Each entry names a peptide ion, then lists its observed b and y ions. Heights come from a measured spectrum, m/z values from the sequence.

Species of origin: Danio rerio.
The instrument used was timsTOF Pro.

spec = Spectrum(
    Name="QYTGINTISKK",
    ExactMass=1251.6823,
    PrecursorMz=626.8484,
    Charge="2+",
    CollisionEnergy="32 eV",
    mz_values=np.array([275.21, 292.13, 362.24, 393.18, 475.32, 576.37, 690.41, 803.50, 860.52, 961.57, 1106.58, 1124.63]),
    intensity_values=np.array([54, 23, 100, 42, 8, 24, 84, 18, 17, 40, 9, 17]),
    ion=["y2+", "b2+", "y3+", "b3+", "y4+", "y5+", "y6+", "y7+", "y8+", "y9+", "b10+", "y10+"]
)

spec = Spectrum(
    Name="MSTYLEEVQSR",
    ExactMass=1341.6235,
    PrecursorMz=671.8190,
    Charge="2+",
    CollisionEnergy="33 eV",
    mz_values=np.array([320.13, 390.21, 483.19, 489.28, 596.27, 618.32, 725.32, 747.36, 854.36, 860.45, 1023.51, 1124.56, 1211.59]),
    intensity_values=np.array([16, 15, 10, 32, 6, 40, 7, 100, 6, 74, 25, 6, 7]),
    ion=["b3+", "y3+", "b4+", "y4+", "b5+", "y5+", "b6+", "y6+", "b7+", "y7+", "y8+", "y9+", "y10+"]
)

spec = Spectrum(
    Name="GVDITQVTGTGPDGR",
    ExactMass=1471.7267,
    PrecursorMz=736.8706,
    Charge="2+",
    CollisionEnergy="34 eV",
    mz_values=np.array([232.14, 272.12, 347.17, 385.21, 444.22, 486.26, 501.24, 602.29, 614.31, 659.31, 713.38, 760.36, 814.43, 859.43, 972.50, 987.49, 1088.53, 1316.64]),
    intensity_values=np.array([15, 100, 30, 47, 65, 36, 26, 29, 43, 90, 13, 47, 12, 22, 10, 8, 12, 21]),
    ion=["y2+", "b3+", "y3+", "b4+", "y4+", "b5+", "y5+", "y6+", "b6+", "y7+", "b7+", "y8+", "b8+", "y9+", "b10+", "y10+", "y11+", "y13+"]
)

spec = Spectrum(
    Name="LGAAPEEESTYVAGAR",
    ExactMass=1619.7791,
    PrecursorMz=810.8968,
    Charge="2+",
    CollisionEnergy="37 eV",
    mz_values=np.array([242.15, 303.18, 313.19, 374.21, 410.24, 473.28, 539.28, 636.35, 668.33, 737.39, 797.37, 824.43, 953.47, 985.45, 1082.51, 1211.55, 1308.61]),
    intensity_values=np.array([88, 8, 100, 43, 76, 33, 35, 21, 20, 24, 18, 21, 33, 21, 21, 9, 26]),
    ion=["b3+", "y3+", "b4+", "y4+", "b5+", "y5+", "b6+", "y6+", "b7+", "y7+", "b8+", "y8+", "y9+", "b10+", "y10+", "y11+", "y12+"]
)

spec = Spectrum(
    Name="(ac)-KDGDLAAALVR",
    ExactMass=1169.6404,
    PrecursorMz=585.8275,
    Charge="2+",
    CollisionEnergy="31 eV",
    mz_values=np.array([387.27, 458.31, 529.35, 600.38, 713.47, 828.49, 885.52, 1000.54]),
    intensity_values=np.array([74, 100, 51, 45, 45, 88, 27, 11]),
    ion=["y3+", "y4+", "y5+", "y6+", "y7+", "y8+", "y9+", "y10+"]
)

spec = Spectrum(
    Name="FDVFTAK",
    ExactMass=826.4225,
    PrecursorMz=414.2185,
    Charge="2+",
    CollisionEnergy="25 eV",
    mz_values=np.array([218.15, 263.10, 319.20, 362.17, 466.27, 565.33, 610.29, 680.36]),
    intensity_values=np.array([24, 23, 64, 35, 74, 100, 11, 80]),
    ion=["y2+", "b2+", "y3+", "b3+", "y4+", "y5+", "b5+", "y6+"]
)

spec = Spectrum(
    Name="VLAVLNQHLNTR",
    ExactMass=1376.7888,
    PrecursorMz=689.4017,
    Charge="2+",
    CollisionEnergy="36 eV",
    mz_values=np.array([276.17, 284.20, 383.27, 390.21, 496.35, 503.29, 610.39, 640.35, 738.45, 768.41, 875.51, 882.45, 988.59, 995.54, 1094.61, 1102.64, 1165.64]),
    intensity_values=np.array([90, 61, 30, 10, 98, 43, 32, 31, 47, 100, 38, 21, 33, 66, 10, 25, 54]),
    ion=["y2+", "b3+", "b4+", "y3+", "b5+", "y4+", "b6+", "y5+", "b7+", "y6+", "b8+", "y7+", "b9+", "y8+", "y9+", "b10+", "y10+"]
)

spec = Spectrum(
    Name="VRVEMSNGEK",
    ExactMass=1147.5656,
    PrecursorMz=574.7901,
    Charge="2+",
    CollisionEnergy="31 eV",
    mz_values=np.array([276.16, 333.18, 447.22, 484.29, 534.25, 615.33, 665.29, 702.36, 794.33, 816.40, 873.42, 893.40, 1002.47]),
    intensity_values=np.array([37, 61, 41, 100, 12, 66, 33, 9, 30, 50, 79, 19, 34]),
    ion=["y2+", "y3+", "y4+", "b4+", "y5+", "b5+", "y6+", "b6+", "y7+", "b7+", "b8+", "y8+", "b9+"]
)

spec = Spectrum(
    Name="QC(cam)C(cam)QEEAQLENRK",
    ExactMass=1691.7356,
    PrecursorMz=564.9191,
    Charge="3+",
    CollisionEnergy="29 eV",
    mz_values=np.array([289.10, 330.20, 394.22, 417.26, 449.13, 494.26, 546.30, 558.79, 577.19, 622.82, 659.38, 702.83, 706.23, 782.85, 787.44, 835.27, 858.48, 1116.56]),
    intensity_values=np.array([39, 64, 79, 41, 23, 66, 67, 43, 8, 100, 67, 43, 34, 53, 45, 32, 10, 28]),
    ion=["b2+", "y5++", "y6++", "y3+", "b3+", "y8++", "y4+", "y9++", "b4+", "y10++", "y5+", "y11++", "b5+", "y12++", "y6+", "b6+", "y7+", "y9+"]
)

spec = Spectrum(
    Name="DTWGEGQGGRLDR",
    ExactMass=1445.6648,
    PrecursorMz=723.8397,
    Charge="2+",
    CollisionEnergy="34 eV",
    mz_values=np.array([290.15, 403.16, 403.23, 460.18, 589.23, 646.25, 673.37, 774.31, 831.33, 858.45, 1157.53, 1230.60, 1272.56]),
    intensity_values=np.array([16, 32, 33, 100, 75, 71, 32, 33, 14, 16, 70, 33, 30]),
    ion=["y2+", "b3+", "y3+", "b4+", "b5+", "b6+", "y6+", "b7+", "b8+", "y8+", "b11+", "y11+", "b12+"]
)

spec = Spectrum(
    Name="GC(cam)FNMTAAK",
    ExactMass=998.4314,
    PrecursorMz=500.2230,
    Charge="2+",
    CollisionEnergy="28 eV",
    mz_values=np.array([218.06, 218.15, 289.19, 365.13, 390.23, 521.28, 610.21, 635.32, 782.39]),
    intensity_values=np.array([19, 10, 36, 7, 43, 31, 10, 50, 100]),
    ion=["b2+", "y2+", "y3+", "b3+", "y4+", "y5+", "b5+", "y6+", "y7+"]
)

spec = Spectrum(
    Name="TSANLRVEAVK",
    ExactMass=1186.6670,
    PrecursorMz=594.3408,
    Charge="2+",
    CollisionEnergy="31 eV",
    mz_values=np.array([317.22, 374.17, 446.26, 545.33, 643.35, 701.43, 742.42, 814.51, 871.46, 928.56, 942.50, 999.59, 1041.57, 1086.63]),
    intensity_values=np.array([45, 57, 50, 73, 100, 52, 23, 43, 46, 16, 54, 57, 21, 21]),
    ion=["y3+", "b4+", "y4+", "y5+", "b6+", "y6+", "b7+", "y7+", "b8+", "y8+", "b9+", "y9+", "b10+", "y10+"]
)

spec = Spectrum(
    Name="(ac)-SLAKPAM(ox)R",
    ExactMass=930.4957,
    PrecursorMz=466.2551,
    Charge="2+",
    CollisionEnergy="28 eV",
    mz_values=np.array([243.13, 314.17, 322.15, 393.19, 442.27, 490.24, 539.32, 610.36, 618.34, 689.38, 757.39, 802.46]),
    intensity_values=np.array([23, 36, 14, 16, 20, 100, 15, 14, 23, 39, 20, 24]),
    ion=["b2+", "b3+", "y2+", "y3+", "b4+", "y4+", "b5+", "b6+", "y5+", "y6+", "b7+", "y7+"]
)